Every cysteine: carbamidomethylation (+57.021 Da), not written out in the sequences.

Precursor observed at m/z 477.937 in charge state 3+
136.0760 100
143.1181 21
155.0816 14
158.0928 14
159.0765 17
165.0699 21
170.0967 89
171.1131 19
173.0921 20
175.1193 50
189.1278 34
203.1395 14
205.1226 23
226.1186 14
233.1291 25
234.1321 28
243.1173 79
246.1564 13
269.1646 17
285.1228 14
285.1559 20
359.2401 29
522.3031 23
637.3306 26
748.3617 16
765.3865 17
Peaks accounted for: 175.1193 = y1 +R, 246.1564 = y2 +A, 359.2401 = y3 +L, 522.3031 = y4 +Y, 637.3306 = y5 +D, 765.3865 = y6 +Q, 171.1131 = b2 +VA, 158.0928 = y1-17, 748.3617 = y6-17, 143.1181 = a2, 285.1559 = AVN internal, 136.0760 = immonium Y
Ranked matches:
1. VAVNGLLQDYLAR	firm, 99%
Mods: none | Elemental formula: C64H106N18O19 | Protein: Cartilage intermediate layer protein 2 (CILP2, F7CCP9) | Precursor neutral mass: 1430.789 Da | Stretches of unproven order: V1-A2, V3-L7

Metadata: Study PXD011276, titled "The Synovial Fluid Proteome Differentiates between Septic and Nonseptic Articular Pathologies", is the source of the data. The origin of the sample is Equus caballus. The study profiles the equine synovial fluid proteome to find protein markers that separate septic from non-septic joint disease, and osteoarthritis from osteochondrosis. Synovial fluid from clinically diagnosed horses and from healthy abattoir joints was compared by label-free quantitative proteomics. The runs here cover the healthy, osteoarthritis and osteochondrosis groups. Experimental condition: material: synovial fluid; health: osteochondrosis; extract: ProteoMiner low-abundance protein enrichment, on-bead tryptic digest. The protease used was trypsin. Spectra from Q Exactive.